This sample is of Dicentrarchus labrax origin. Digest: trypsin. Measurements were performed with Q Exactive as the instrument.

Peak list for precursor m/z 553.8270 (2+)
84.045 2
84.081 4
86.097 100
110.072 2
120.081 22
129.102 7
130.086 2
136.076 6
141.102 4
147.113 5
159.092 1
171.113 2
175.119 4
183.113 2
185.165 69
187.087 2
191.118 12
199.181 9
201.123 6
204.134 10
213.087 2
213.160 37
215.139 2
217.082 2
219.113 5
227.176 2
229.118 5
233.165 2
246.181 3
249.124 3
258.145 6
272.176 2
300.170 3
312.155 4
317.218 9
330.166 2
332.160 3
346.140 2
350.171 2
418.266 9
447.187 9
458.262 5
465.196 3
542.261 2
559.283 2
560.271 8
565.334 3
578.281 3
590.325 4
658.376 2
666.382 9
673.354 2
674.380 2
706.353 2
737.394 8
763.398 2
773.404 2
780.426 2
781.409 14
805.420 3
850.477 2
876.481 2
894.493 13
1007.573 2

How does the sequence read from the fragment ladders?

At charge 2+, a precursor m/z of 553.8270 gives a neutral mass of 1105.639 Da.

y fragments, read from the C-terminus, starting with one water and one proton (19.018):
y1 147.113: +128.095 = K
y2 204.134: +57.021 = G
y3 317.218: +113.084 = L/I
y4 418.266: +101.048 = T
y5 565.334: +147.068 = F
y6 666.382: +101.048 = T
y7 781.409: +115.027 = perhaps D
y8 894.493: +113.084 = L/I
y9 1007.573: +113.080 = L/I
Subtracting the last y ion from MH+: 99.07 = V

Reading, N- to C-terminus: VLL<gap 115.027>TFTLGK (unresolved stretches are given as masses). Leu and Ile weigh the same, so both are written L.

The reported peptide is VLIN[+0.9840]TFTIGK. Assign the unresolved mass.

- N[+0.9840]: calculated 115.027, observed 115.027
Peptide mass: 1105.638 Da (calculated).

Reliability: 0.99
Ion assignments: 147.113: y1, 204.134: y2, 317.218: y3, 418.266: y4, 565.334: y5, 666.382: y6, 781.409: y7, 894.493: y8, 1007.573: y9, 213.160: b2, 129.102: y1-H2O, 130.086: y1-NH3, 763.398: y7-H2O, 876.481: y8-H2O, 773.404: b7-NH3, 185.165: a2, 171.113: internal IG, 199.181: internal LI-CO, 201.123: internal IN[+0.9840]-CO, 215.139: internal TI, 217.082: internal N[+0.9840]T, 227.176: internal LI, 229.118: internal IN[+0.9840], 249.124: internal TF, 312.155: internal IN[+0.9840]T-H2O, 330.166: internal IN[+0.9840]T, 332.160: internal TFT-H2O, 350.171: internal TFT, 465.196: internal N[+0.9840]TFT, 84.081: immonium K-NH3, 86.097: immonium L/I, 120.081: immonium F